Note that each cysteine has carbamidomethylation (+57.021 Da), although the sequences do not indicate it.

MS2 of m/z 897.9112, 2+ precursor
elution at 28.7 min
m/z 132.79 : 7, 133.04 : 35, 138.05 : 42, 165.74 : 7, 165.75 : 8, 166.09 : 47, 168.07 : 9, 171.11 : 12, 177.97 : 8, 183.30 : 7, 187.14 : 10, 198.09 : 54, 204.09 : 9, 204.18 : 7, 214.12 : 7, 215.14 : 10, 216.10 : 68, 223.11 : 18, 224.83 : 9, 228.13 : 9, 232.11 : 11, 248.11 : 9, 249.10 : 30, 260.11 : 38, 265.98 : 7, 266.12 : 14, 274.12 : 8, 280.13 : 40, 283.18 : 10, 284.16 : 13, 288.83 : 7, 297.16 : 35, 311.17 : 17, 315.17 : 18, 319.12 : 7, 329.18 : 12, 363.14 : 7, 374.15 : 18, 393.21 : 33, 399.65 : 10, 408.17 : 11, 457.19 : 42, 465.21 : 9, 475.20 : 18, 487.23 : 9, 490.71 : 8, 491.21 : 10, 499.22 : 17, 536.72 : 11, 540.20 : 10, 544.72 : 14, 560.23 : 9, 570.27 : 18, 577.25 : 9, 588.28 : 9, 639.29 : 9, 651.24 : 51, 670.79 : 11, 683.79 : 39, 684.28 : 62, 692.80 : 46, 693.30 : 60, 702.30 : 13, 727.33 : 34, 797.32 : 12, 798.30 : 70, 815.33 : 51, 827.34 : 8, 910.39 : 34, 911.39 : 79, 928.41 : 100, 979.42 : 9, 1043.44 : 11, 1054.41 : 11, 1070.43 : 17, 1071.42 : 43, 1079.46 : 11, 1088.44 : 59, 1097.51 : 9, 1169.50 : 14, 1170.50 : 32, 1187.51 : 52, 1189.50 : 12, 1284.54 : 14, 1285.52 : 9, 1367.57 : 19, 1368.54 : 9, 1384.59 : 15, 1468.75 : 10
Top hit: QHNCQFLCVNTIGGF, 0.50; or QHNCQFLCVNTLGGF, 0.50
Fragment assignments, taking the likeliest candidate: 133.04 = immonium C(cam) | 166.09 = y1 | 171.11 = IG internal | 187.14 = TI-CO internal | 198.09 = NT-H2O internal | 214.12 = VN internal | 215.14 = TI internal | 216.10 = NT internal | 223.11 = y2 | 228.13 = IGG internal | 232.11 = CV-CO internal | 248.11 = b2-H2O | 249.10 = b2-NH3 | 260.11 = CV internal | 266.12 = b2 | 274.12 = LC internal | 280.13 = y3 | 297.16 = VNT-H2O internal | 311.17 = NTI-H2O internal | 315.17 = VNT internal | 329.18 = NTI internal | 363.14 = b3-NH3 | 374.15 = CVN internal | 393.21 = y4 | 475.20 = CVNT internal | 540.20 = b4 | 544.72 = b8^2 | 651.24 = b5-NH3 | 692.80 = b11-H2O^2 | 693.30 = b11-NH3^2 | 797.32 = b6-H2O | 798.30 = b6-NH3 | 815.33 = b6 | 910.39 = b7-H2O | 911.39 = b7-NH3 | 928.41 = b7 | 1070.43 = b8-H2O | 1071.42 = b8-NH3 | 1088.44 = b8 | 1169.50 = b9-H2O | 1187.51 = b9 | 1284.54 = b10-NH3 | 1384.59 = b11-H2O

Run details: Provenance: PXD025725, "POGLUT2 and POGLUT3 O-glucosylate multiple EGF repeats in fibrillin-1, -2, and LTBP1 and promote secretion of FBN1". In terms of species, the sample is from Homo sapiens. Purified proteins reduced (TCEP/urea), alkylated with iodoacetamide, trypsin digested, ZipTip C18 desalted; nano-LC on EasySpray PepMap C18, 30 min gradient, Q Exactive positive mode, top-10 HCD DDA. Experimental condition: strain: HEK293T; material: recombinant protein purified from conditioned medium; genotype: wild type; protein: FBN1 C-terminal fragment. Protein digestion was performed with trypsin. Measured on Q Exactive (HCD).